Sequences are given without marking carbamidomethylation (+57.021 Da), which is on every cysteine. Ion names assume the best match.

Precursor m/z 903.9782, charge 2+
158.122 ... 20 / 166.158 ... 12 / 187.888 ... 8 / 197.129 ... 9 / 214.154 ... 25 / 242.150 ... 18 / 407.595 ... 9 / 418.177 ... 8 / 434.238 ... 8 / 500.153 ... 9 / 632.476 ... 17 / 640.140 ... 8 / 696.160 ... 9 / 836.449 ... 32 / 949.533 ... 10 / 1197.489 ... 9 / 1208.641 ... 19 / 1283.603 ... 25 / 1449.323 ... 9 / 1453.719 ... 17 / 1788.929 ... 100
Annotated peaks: 434.238: y3 | 836.449: y7 | 949.533: y8 | 1208.641: y11 | 242.150: b2 | 214.154: a2
Leading candidate: QLLDETSAITLTSTWK (90%)
Mods: none; Elemental formula: C80H131N19O28; Explained intensity: 29%; Backbone bonds with an ion: 5 of 15; Source protein: Transcription elongation regulator 1 (TCERG1, O14776); Position in protein: 963-978; Residues the ladder does not order: Q1-L2, L3-E5, T6-A8, T10-S13, T14-K16

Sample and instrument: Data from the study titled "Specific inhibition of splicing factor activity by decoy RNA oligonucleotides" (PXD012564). The material is from Homo sapiens. The sample: strain: HEK293; material: nuclear extract; extract: biotinylated RNA oligonucleotide pull-down. The digestion used trypsin. Which instrument? Q Exactive. Fragment peaks have been charge-reduced to 1+ wherever their charge could be determined.